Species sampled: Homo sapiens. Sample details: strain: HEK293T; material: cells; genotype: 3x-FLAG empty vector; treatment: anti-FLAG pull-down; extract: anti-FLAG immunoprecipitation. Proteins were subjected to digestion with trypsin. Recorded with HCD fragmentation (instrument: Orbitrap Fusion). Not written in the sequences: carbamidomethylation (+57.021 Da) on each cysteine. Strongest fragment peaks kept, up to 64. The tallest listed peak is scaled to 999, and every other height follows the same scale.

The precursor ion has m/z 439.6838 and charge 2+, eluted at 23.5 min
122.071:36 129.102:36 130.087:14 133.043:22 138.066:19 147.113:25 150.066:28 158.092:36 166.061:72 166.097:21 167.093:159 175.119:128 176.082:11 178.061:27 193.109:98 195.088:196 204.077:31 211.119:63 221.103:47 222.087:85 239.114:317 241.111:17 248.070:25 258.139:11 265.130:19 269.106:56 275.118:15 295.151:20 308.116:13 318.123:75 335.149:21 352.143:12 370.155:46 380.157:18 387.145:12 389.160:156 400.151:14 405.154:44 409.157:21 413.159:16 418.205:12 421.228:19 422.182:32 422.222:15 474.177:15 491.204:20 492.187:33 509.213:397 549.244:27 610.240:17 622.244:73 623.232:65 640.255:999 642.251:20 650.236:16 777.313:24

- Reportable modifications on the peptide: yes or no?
  The answer is no.

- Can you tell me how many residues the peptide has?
  The peptide has 7 residues.

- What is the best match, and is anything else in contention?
  THMSSCR
Assignment confidence: near certain
Competing matches: n/a

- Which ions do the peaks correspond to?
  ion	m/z
imm(C(cam))	133.043
y1-NH3	158.092
y1	175.119
a2	211.119
b2-H2O	221.103
b2	239.114
internal HM-CO	241.111
internal SC	248.070
internal HM	269.106
y2-NH3	318.123
y2	335.149
b3-H2O	352.143
b3	370.155
y6-H2O^2+	380.157
y6^2+	389.160
y3-NH3	405.154
y3	422.182
y4-H2O	491.204
y4-NH3	492.187
y4	509.213
y5-H2O	622.244
y5-NH3	623.232
y5	640.255
y6	777.313